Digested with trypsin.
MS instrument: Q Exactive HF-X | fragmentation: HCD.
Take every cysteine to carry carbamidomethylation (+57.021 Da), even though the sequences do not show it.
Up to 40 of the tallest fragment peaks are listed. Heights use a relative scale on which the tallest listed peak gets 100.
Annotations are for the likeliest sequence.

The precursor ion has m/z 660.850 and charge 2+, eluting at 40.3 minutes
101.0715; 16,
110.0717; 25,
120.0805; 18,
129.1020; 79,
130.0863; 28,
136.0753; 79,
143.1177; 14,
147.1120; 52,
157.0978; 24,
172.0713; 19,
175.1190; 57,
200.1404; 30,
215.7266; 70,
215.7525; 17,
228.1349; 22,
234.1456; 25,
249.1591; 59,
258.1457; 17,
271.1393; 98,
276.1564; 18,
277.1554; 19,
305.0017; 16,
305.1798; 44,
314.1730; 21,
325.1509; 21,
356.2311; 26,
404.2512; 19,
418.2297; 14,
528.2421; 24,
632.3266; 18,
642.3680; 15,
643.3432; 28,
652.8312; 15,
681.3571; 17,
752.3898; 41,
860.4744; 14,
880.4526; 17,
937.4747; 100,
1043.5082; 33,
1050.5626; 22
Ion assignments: imm Q at 101.0715, a2 at 129.1020, y1-NH3 at 130.0863, imm Y at 136.0753, y1 at 147.1120, b2 at 157.0978, GN internal at 172.0713, NL-CO internal at 200.1404, NL internal at 228.1349, y2 at 234.1456, VAS internal at 258.1457, b3 at 271.1393, y3 at 305.1798, y4 at 404.2512, y6 at 681.3571, y7 at 752.3898, y8 at 880.4526, y9 at 937.4747, y10 at 1050.5626
Peptide: VGNLGQANYVASK, 99%
Chemical formula: C57H93N17O19 | Explained intensity: 58% | Measured neutral mass: 1319.685 Da